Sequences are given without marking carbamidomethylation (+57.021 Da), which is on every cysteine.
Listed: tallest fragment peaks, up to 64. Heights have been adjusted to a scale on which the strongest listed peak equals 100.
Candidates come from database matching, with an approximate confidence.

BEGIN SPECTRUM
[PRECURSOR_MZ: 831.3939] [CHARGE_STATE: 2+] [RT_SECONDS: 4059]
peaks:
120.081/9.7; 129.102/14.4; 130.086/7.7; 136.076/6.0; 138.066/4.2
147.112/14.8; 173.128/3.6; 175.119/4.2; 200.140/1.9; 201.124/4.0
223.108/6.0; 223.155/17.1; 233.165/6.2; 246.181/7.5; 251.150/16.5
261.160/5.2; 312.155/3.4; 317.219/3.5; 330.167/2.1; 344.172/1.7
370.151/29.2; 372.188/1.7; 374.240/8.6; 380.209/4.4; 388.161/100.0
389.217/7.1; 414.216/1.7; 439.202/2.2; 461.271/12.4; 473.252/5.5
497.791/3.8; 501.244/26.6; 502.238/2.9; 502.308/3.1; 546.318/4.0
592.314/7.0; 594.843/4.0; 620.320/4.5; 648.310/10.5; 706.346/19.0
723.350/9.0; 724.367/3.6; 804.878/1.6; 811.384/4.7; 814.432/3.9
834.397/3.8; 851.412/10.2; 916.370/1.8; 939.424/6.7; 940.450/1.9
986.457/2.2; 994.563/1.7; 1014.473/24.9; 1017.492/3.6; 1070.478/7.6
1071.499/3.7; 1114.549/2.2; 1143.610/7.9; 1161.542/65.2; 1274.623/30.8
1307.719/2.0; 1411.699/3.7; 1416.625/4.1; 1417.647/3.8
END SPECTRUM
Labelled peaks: {"y1 +K": 147.112, "y2 +V": 246.181, "y3 +A": 317.219, "y4 +G": 374.240, "y5 +S": 461.271, "y6 +M": 592.314, "y7 +M": 723.350, "y8 +Q": 851.412, "y9 +Y": 1014.473, "y10 +F": 1161.542, "y11 +I": 1274.623, "y12 +H": 1411.699, "y12^2": 706.346, "b3 +SYH": 388.161, "b4 +I": 501.244, "b5 +F": 648.310, "b6 +Y": 811.384, "b7 +Q": 939.424, "b8 +M": 1070.478, "y1-H2O": 129.102, "y1-NH3": 130.086, "b3-H2O": 370.151, "a2": 223.108, "a4": 473.252, "a5": 620.320, "internal HI-CO": 223.155, "internal IF-CO": 233.165, "internal HI": 251.150, "internal IF": 261.160, "internal YHI": 414.216, "Imm-F": 120.081, "Imm-Y": 136.076}
Candidate sequences:
#1 SYHIFYQMMSGAVK - 99%
Mass error: -0.6 ppm | Intensity explained: 83% | Precursor neutral mass: 1660.773 Da | Order taken from the database: S1-Y2

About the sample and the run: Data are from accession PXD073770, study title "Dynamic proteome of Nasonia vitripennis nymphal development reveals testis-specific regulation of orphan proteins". The analysed material came from Nasonia vitripennis. Proteolysis: trypsin. Instrument = Q Exactive HF.